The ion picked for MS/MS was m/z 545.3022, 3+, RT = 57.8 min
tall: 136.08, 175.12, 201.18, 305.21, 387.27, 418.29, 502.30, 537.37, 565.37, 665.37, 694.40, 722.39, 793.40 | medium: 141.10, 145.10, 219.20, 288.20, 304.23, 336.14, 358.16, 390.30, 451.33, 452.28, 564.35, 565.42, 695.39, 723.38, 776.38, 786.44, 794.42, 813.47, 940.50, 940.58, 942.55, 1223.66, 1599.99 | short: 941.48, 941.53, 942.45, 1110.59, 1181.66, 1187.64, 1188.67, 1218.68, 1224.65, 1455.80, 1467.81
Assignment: [iTRAQ8plex]-LFEFAGYDVLR
Assignment confidence: confident, 99%
Modified residues: an iTRAQ 8-plex tag on the N-terminus; Elemental formula: C71[13C]7H116N17[15N]O20; Theoretical neutral mass: 1632.8818 Da; Cleavages seen: 9 of 10; Protein's organism: Homo sapiens; Order taken from the database: F4-A5
Assigned peaks: 694.40 (b3); 418.29 (b1); 722.39 (y6); 136.08 (Y immonium); 175.12 (y1); 387.27 (y3); 565.37 (b2); 665.37 (y5); 502.30 (y4); 537.37 (a2); 288.20 (y2); 390.30 (a1); 940.50 (y8); 776.38 (y7-NH3)

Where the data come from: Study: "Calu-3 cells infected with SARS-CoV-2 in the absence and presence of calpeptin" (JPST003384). Source organism: Homo sapiens. Sample conditions: strain: Calu-3; material: cells. The digesting enzyme was trypsin. Instrument = TripleTOF 5600.